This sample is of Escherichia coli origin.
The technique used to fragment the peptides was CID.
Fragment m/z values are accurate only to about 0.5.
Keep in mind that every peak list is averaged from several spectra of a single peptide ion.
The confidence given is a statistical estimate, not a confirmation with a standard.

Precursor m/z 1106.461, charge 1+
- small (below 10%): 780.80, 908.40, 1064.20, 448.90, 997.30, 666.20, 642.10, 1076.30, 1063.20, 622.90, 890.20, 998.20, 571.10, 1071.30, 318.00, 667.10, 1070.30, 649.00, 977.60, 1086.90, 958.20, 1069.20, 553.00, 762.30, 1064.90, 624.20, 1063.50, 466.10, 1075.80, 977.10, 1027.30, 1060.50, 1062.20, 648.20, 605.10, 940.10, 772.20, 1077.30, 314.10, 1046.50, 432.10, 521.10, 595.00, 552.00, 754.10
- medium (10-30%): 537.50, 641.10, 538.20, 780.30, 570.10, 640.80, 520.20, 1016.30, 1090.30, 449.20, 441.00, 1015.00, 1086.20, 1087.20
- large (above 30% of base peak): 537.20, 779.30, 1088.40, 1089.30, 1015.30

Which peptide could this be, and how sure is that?
- Q(pyro)SELEAMC(cam)R	secure

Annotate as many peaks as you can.
* 441.00 = b4
* 449.20 = y3-NH3
* 520.20 = y4-NH3
* 521.10 = y4-NH3 isotope
* 537.20 = y4
* 570.10 = b5
* 571.10 = b5 isotope
* 641.10 = b6
* 642.10 = b6 isotope
* 779.30 = y6
* 780.30 = y6 isotope
* 908.40 = y7
* 1088.40 = p-H2O

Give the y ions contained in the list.
y4, y6 and y7.

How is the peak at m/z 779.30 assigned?
m/z 779.30 is assigned as y6, that is, the last 6 residues (LEAMCR), charge 1+.